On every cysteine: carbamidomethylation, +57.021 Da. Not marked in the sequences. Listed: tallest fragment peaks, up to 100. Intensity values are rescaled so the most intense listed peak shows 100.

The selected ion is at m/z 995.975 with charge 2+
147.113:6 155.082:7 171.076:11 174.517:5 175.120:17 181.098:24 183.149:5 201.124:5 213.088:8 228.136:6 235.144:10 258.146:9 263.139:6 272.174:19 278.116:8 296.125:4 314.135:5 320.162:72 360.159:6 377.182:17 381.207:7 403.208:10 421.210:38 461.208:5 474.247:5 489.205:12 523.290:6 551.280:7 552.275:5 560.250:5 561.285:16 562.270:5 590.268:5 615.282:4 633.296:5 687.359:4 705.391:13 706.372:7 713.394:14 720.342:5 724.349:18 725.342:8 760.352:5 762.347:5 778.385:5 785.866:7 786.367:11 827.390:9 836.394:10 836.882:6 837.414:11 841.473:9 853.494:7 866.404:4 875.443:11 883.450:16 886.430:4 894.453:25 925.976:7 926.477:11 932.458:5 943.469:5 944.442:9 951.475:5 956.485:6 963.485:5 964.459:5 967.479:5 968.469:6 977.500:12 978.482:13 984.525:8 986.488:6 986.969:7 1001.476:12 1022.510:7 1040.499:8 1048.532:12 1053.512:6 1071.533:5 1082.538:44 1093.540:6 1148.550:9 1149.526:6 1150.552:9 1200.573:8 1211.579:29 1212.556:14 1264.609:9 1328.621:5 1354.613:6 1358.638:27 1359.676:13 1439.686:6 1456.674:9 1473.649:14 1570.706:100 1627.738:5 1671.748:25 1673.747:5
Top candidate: YK(fo)TPDFESTGLYSAMPR
Certainty: 65%
Runners-up: (fo)-YKTPDFESTGLYSAMPR - 25%
Protein match: Glycine amidinotransferase, mitochondrial (GATM, P50440)
Protein positions: 153-169
Taxon: Homo sapiens
Measured neutral mass: 1989.935 Da
What each peak is under the best match:
- y1, 175.120
- y2, 272.174
- y3, 403.208
- y4, 474.247
- y5, 561.285
- y6, 724.349
- y7, 837.414
- y8, 894.453
- y10, 1082.538
- y11, 1211.579
- y12, 1358.638
- y13, 1473.649
- y14, 1570.706
- y14^2+, 785.866
- y15, 1671.748
- y15^2+, 836.394
- b2, 320.162
- b3, 421.210
- b5, 633.296
- y9-18, 977.500
- y9-17, 978.482
- y15-18^2+, 827.390
- b5-18, 615.282
- b6-18, 762.347
- precursor-18^2+, 986.969
- int PD, 213.088
- int K(fo)T, 258.146
- int TPD-18, 296.125
- int TPD, 314.135
- int PDF, 360.159
- int TPDF, 461.208
- y14^2+ iso1, 786.367

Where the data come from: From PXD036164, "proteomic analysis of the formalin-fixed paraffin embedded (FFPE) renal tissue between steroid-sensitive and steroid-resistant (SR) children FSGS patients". This one is from Homo sapiens. Experimental condition: material: kidney biopsy, formalin-fixed paraffin-embedded; clinical group: focal segmental glomerulosclerosis (children). Protease used: trypsin. The measurements used Q Exactive HF as the mass spectrometer and HCD for fragmentation.